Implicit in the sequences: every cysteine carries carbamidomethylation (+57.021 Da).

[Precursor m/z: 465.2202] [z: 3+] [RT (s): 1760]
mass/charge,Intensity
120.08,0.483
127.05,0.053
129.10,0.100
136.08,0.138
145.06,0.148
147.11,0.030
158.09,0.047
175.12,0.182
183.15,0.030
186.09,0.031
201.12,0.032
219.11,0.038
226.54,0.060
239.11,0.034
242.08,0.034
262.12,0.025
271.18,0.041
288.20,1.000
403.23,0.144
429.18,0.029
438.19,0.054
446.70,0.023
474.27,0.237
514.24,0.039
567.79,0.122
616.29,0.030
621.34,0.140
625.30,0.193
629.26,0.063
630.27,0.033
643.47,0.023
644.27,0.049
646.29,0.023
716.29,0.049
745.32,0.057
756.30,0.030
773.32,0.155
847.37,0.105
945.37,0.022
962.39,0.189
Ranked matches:
#1 GSDGRGNEFADIR (high, 99%)
Modifications: none
Calculated monoisotopic mass: 1392.6382 Da
Precursor error: +0.4 ppm
Explained intensity: 73%
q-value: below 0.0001
Source protein: Dipeptidyl aminopeptidase/acylaminoacyl peptidase (Ferpe_1527, H9UDK2)
Protein positions: 477-489
Neutral mass: 1392.639 Da
Peak annotations: F immonium (120.08), b2-H2O+ (127.05), b2+ (145.06), y1-NH3+ (158.09), y1+ (175.12), internal FA (219.11), b3-H2O+ (242.08), y2-NH3+ (271.18), y2+ (288.20), y3+ (403.23), y4+ (474.27), y10++ (567.79), y11-H2O++ (616.29), y5+ (621.34), y11++ (625.30), b7+ (644.27), a8+ (745.32), b8+ (773.32)

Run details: The sample is from Fervidobacterium pennivorans DSM 9078. Conditions of this sample: strain: DSM 9078; genome: CP003260. The proteins underwent trypsin digestion. Instrument | Orbitrap Exploris 480.